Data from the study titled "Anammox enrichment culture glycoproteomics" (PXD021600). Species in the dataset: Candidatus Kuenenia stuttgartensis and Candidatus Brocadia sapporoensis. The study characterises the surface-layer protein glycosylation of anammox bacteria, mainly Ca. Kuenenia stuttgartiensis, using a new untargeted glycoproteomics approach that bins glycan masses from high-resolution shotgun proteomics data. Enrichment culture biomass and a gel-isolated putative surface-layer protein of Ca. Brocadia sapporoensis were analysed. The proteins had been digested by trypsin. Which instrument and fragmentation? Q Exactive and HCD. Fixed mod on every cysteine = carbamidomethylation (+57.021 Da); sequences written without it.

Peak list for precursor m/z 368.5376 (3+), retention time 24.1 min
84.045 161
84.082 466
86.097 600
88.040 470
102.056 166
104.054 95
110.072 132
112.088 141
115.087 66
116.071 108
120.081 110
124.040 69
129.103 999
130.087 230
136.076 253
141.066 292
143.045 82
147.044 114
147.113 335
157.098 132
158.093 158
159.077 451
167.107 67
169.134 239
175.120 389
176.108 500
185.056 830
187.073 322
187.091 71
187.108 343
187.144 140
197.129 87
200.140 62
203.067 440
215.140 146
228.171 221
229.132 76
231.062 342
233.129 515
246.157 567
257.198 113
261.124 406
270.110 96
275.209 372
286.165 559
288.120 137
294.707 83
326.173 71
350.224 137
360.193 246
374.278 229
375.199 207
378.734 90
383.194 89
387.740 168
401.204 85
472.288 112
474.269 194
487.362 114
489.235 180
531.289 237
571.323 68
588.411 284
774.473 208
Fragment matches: y1+ +K (147.113), y2+ +K (275.209), y3+ +V (374.278), y4+ +L (487.362), y5+ +T (588.411), y5++ (294.707), y7+ +GE (774.473), y7++ (387.740), b2+ +DD (231.062), y1-H2O+ (129.103), y1-NH3+ (130.087), y2-H2O+ (257.198), y6-H2O++ (350.224), y7-H2O++ (378.734), a1+ (88.040), a2+ (203.067), internal GET-H2O (270.110), internal GET (288.120), internal GETL (401.204), imm E-H2O (84.045), imm K-NH3 (84.082), imm L/I (86.097), imm E (102.056)
Possible identities:
#1 DDVGETLVKK [99%]
Modifications: none | Error: +3.6 ppm | Explained intensity: 41% | Backbone bonds with an ion: 7 of 9 | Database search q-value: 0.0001 | Protein match: Nitrite oxidoreductase subunit A (narG, Q1PZD8) | Position in protein: 447-456 | Organism: Kuenenia stuttgartiensis | Precursor neutral mass: 1102.591 Da